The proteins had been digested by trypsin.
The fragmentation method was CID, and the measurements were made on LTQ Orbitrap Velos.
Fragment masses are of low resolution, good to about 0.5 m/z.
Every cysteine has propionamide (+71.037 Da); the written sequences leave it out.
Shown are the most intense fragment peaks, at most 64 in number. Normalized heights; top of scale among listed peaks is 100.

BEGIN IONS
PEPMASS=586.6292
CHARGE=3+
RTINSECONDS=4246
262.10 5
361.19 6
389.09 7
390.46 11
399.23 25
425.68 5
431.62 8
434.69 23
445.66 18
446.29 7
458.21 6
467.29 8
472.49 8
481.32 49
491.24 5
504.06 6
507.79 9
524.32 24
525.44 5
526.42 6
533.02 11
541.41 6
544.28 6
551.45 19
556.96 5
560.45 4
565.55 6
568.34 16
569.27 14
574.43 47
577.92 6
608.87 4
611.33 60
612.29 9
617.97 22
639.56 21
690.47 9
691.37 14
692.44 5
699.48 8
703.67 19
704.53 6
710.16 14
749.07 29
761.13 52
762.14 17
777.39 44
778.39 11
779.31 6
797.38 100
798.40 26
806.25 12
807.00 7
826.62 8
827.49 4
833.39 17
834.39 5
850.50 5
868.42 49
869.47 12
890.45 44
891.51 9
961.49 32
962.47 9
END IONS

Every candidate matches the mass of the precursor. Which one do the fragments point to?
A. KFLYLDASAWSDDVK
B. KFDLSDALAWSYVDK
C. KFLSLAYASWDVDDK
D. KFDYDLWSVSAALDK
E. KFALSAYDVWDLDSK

Answer: B, KFDLSDALAWSYVDK.

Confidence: 99%
Marked peaks:
262.10  y2
361.19  y3
389.09  b7(2+)
399.23  y6(2+)
425.68  y7-H2O(2+)
434.69  y7(2+)
445.66  b8(2+)
472.49  b9-H2O(2+)
481.32  b9(2+)
491.24  y8(2+)
524.32  y4
525.44  y4 iso1
574.43  b10(2+)
608.87  b11-H2O(2+)
611.33  y5
612.29  y5 iso1
617.97  b11(2+)
690.47  b12-H2O(2+)
699.48  b12(2+)
749.07  b13(2+)
777.39  b7
778.39  b7 iso1
797.38  y6
798.40  y6 iso1
806.25  b14(2+) or y14-H2O(2+)
868.42  y7
869.47  y7 iso1
890.45  b8
891.51  b8 iso1
961.49  b9
962.47  b9 iso1